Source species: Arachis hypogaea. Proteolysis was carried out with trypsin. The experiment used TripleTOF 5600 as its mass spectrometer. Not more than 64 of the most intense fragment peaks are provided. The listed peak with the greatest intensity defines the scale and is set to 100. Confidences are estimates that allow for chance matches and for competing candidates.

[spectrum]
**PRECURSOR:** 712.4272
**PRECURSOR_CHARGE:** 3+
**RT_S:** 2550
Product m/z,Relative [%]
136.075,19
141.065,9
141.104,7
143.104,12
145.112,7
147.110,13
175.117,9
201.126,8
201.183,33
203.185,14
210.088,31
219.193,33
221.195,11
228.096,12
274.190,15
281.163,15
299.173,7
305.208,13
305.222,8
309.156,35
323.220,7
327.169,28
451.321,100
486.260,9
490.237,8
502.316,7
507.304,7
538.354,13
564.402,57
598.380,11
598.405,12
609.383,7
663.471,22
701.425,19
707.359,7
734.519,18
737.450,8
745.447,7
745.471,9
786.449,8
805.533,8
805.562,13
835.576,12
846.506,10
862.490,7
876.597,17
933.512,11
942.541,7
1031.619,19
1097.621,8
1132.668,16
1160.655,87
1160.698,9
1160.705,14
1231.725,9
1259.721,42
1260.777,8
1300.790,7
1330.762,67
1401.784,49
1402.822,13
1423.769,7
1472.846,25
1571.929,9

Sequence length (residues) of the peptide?
The peptide has 14 residues.

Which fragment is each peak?
y1 451.321, y2 564.402, y3 663.471, y4 734.519, y5 805.533, y6 876.597, b6 1031.619, b7 1160.655, b8 1259.721, b9 1330.762, b10 1401.784, b11 1472.846, b12 1571.929, b12(2+) 786.449, y2-NH3(2+) 274.190, b6-H2O(2+) 507.304, a7 1132.668, a8 1231.725

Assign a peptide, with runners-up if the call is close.
[iTRAQ8plex]-IRDITQEVAAAVIK[iTRAQ8plex]
Posterior probability: 90%

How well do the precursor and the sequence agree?
The error is -15.8 ppm relative to the theoretical m/z of 712.4384.

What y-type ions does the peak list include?
y1, y2, y3, y4, y5 and y6.

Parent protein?
Malic enzyme (Ahy_A02g010012, A0A445EIS2), residues 561 to 574 (not unique: other genes encoding it, 2).